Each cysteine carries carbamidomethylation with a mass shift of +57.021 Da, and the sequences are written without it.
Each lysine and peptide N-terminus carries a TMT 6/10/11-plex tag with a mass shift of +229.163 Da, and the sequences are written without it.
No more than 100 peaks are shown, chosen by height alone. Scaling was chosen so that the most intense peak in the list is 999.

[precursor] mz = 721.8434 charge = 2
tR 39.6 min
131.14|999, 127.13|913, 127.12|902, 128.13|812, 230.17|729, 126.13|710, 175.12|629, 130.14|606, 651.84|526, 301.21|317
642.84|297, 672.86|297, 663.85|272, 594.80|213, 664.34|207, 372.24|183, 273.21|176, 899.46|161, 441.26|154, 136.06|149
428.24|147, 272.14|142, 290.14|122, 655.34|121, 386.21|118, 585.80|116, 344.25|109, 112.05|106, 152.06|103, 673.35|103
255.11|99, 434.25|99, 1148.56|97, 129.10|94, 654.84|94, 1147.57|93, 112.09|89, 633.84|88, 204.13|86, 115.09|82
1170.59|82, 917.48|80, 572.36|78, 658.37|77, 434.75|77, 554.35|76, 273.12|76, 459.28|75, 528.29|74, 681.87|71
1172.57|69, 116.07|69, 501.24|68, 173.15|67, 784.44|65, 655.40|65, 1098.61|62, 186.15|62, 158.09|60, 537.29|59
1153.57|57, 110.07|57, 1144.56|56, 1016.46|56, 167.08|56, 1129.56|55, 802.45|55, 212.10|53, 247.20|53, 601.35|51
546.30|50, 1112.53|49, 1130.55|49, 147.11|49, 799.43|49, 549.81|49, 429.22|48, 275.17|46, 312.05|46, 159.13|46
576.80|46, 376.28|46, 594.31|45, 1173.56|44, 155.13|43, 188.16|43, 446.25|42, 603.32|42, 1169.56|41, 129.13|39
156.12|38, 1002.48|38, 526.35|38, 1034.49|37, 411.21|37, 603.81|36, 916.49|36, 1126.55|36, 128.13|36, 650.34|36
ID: AASLT(+79.97)EDRDR
Probability correct: 0.95
Chemical formula: C52[13C]4H97N17[15N]O24P
Error: -3.0 ppm
Explained intensity: 63%
Bond coverage: 7 of 9
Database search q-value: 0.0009
Protein: Eukaryotic translation initiation factor 4 gamma 1 (EIF4G1, Q04637)
Position in protein: 1207-1216
Organism: Homo sapiens
Annotation: 112.09 imm R-NH3 | 126.13 tag reporter | 127.12 tag reporter | 127.13 tag reporter | 128.13 tag reporter | 128.13 tag reporter | 129.13 tag reporter | 130.14 tag reporter | 131.14 tag reporter | 158.09 y1-NH3 | 175.12 y1 | 230.17 tag ion | 272.14 y2-H2O | 273.12 y2-NH3 | 273.21 a1 | 290.14 y2 | 301.21 b1 | 344.25 a2 | 372.24 b2 | 428.24 y3-H2O | 429.22 y3-NH3 | 441.26 b3-H2O | 446.25 y3 | 459.28 b3 | 528.29 b8-H3PO4 2+ | 554.35 b4-H2O | 572.36 b4 | 585.80 b9-H3PO4 2+ | 655.40 b5-H3PO4 | 672.86 precursor-H3PO4 2+ | 784.44 b6-H3PO4 | 899.46 b7-H3PO4 | 1170.59 b9-H3PO4

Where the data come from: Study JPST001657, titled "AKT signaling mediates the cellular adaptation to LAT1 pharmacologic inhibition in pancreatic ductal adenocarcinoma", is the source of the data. Biological source: Homo sapiens. Cell lysates digested, labelled with tandem mass tags, phosphopeptides enriched by immobilized metal affinity chromatography (stepwise elution fractions); LC-MS/MS on a Q Exactive with MS2-based TMT quantitation. Protease for the digest: trypsin. The experiment used Q Exactive as its mass spectrometer.